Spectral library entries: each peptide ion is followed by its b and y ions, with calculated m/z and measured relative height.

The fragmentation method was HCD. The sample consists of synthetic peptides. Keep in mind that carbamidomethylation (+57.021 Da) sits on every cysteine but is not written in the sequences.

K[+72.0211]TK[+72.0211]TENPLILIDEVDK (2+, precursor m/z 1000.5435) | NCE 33
147.11 (rel. 9) <y1>
262.14 (rel. 23) <y2>
302.17 (rel. 51) <b2>
361.21 (rel. 13) <y3>
490.25 (rel. 21) <y4>
502.29 (rel. 50) <b3>
528.78 (rel. 4) <b8^2>
585.32 (rel. 21) <b9^2>
603.33 (rel. 13) <b4>
605.28 (rel. 59) <y5>
718.36 (rel. 41) <y6>
732.38 (rel. 7) <b5>
831.45 (rel. 86) <y7>
846.42 (rel. 17) <b6>
944.53 (rel. 30) <y8>
1056.56 (rel. 5) <b8>
1057.61 (rel. 6) <y9>
1154.67 (rel. 100) <y10>
1268.71 (rel. 37) <y11>
1397.75 (rel. 32) <y12>
1498.80 (rel. 43) <y13>
1698.92 (rel. 21) <y14>

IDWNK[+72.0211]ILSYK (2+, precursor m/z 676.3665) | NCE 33
147.11 (rel. 58) <y1>
229.12 (rel. 40) <b2>
310.18 (rel. 37) <y2>
397.21 (rel. 100) <y3>
510.29 (rel. 76) <y4>
529.24 (rel. 14) <b4>
562.31 (rel. 12) <y8^2>
623.38 (rel. 64) <y5>
729.36 (rel. 31) <b5>
823.49 (rel. 67) <y6>
842.44 (rel. 19) <b6>
937.54 (rel. 99) <y7>
1123.61 (rel. 61) <y8>
1238.64 (rel. 88) <y9>

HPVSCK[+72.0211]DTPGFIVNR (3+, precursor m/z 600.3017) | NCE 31
175.12 (rel. 13) <y1>
235.12 (rel. 25) <b2>
251.16 (rel. 1) <y4^2>
289.16 (rel. 9) <y2>
324.70 (rel. 1) <y5^2>
334.19 (rel. 8) <b3>
388.23 (rel. 27) <y3>
401.73 (rel. 52) <y7^2>
421.22 (rel. 7) <b4>
448.70 (rel. 1) <b7^2>
452.26 (rel. 3) <y8^2>
499.22 (rel. 1) <b8^2>
501.31 (rel. 33) <y4>
576.26 (rel. 1) <b10^2>
648.38 (rel. 24) <y5>
649.80 (rel. 1) <b11^2>
689.84 (rel. 1) <y11^2>
705.40 (rel. 54) <y6>
781.37 (rel. 1) <b6>
802.46 (rel. 100) <y7>
812.89 (rel. 1) <b14^2>
903.50 (rel. 7) <y8>
1018.53 (rel. 4) <y9>
1094.49 (rel. 1) <b9>
1151.52 (rel. 1) <b10>
1218.65 (rel. 1) <y10>

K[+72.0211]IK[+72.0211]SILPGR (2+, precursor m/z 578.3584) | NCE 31
175.12 (rel. 39) <y1>
232.14 (rel. 9) <y2>
278.18 (rel. 1) <y5^2>
314.21 (rel. 31) <b2>
329.19 (rel. 65) <y3>
414.27 (rel. 2) <b6^2>
421.76 (rel. 9) <y7^2>
442.28 (rel. 24) <y4>
462.79 (rel. 12) <b7^2>
478.30 (rel. 8) <y8^2>
514.32 (rel. 49) <b3>
555.36 (rel. 16) <y5>
601.36 (rel. 6) <b4>
642.39 (rel. 69) <y6>
714.44 (rel. 3) <b5>
827.52 (rel. 4) <b6>
842.51 (rel. 100) <y7>
924.58 (rel. 6) <b7>
955.59 (rel. 17) <y8>

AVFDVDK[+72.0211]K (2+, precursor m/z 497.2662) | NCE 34
147.11 (rel. 11) <y1>
171.11 (rel. 41) <b2>
318.18 (rel. 1) <b3>
347.23 (rel. 100) <y2>
412.21 (rel. 3) <y6^2>
433.21 (rel. 2) <b4>
462.26 (rel. 41) <y3>
532.28 (rel. 1) <b5>
561.32 (rel. 55) <y4>
676.35 (rel. 65) <y5>
823.42 (rel. 95) <y6>
922.49 (rel. 2) <y7>

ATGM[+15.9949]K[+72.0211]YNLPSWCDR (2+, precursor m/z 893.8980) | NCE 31
173.09 (rel. 11) <b2>
175.12 (rel. 100) <y1>
230.11 (rel. 40) <b3>
290.15 (rel. 27) <y2>
377.15 (rel. 24) <b4>
576.27 (rel. 1) <b10^2>
705.83 (rel. 17) <y10^2>
723.29 (rel. 13) <y5>
740.33 (rel. 17) <b6>
967.46 (rel. 10) <b8>
1064.51 (rel. 2) <b9>
1210.53 (rel. 16) <y9>

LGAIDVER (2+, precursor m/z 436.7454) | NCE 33
171.11 (rel. 37) <b2>
175.12 (rel. 31) <y1>
242.15 (rel. 16) <b3>
304.16 (rel. 6) <y2>
403.23 (rel. 33) <y3>
518.26 (rel. 51) <y4>
631.34 (rel. 36) <y5>
702.38 (rel. 31) <y6>
759.40 (rel. 100) <y7>

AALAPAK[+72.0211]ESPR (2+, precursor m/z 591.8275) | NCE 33
143.08 (rel. 6) <b2>
175.12 (rel. 4) <y1>
256.17 (rel. 36) <b3>
272.17 (rel. 3) <y2>
327.20 (rel. 4) <b4>
344.68 (rel. 1) <y5^2>
359.20 (rel. 5) <y3>
380.20 (rel. 1) <y6^2>
424.26 (rel. 1) <b5>
428.73 (rel. 41) <y7^2>
464.25 (rel. 7) <y8^2>
488.25 (rel. 5) <y4>
495.29 (rel. 1) <b6>
520.79 (rel. 1) <y9^2>
688.36 (rel. 6) <y5>
695.41 (rel. 2) <b7>
759.40 (rel. 10) <y6>
856.45 (rel. 100) <y7>
927.49 (rel. 19) <y8>
1040.57 (rel. 4) <y9>

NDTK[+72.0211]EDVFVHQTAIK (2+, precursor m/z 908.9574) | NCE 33
147.11 (rel. 43) <y1>
260.20 (rel. 24) <y2>
331.12 (rel. 28) <b3>
331.23 (rel. 19) <y3>
432.28 (rel. 31) <y4>
560.34 (rel. 41) <y5>
697.40 (rel. 79) <y6>
743.90 (rel. 14) <y12^2>
794.42 (rel. 17) <y13^2>
796.47 (rel. 59) <y7>
851.94 (rel. 7) <y14^2>
943.54 (rel. 100) <y8>
1042.60 (rel. 38) <y9>
1157.63 (rel. 87) <y10>
1286.67 (rel. 96) <y11>
1486.79 (rel. 11) <y12>

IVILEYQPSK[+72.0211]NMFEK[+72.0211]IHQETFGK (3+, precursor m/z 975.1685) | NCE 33
147.11 (rel. 6) <y1>
204.13 (rel. 10) <y2>
213.16 (rel. 100) <b2>
326.24 (rel. 43) <b3>
351.20 (rel. 12) <y3>
439.33 (rel. 6) <b4>
452.25 (rel. 16) <y4>
568.37 (rel. 6) <b5>
581.29 (rel. 10) <y5>
709.35 (rel. 14) <y6>
718.36 (rel. 2) <y11^2>
731.43 (rel. 1) <b6>
840.91 (rel. 3) <y13^2>
846.41 (rel. 39) <y7>
940.96 (rel. 3) <y14^2>
959.49 (rel. 12) <y8>
984.48 (rel. 5) <y15^2>
1033.01 (rel. 47) <y16^2>
1097.04 (rel. 2) <y17^2>
1159.61 (rel. 12) <y9>
1178.57 (rel. 4) <y18^2>
1243.09 (rel. 2) <y19^2>
1288.65 (rel. 13) <y10>
1435.72 (rel. 15) <y11>
1566.76 (rel. 7) <y12>
1680.81 (rel. 10) <y13>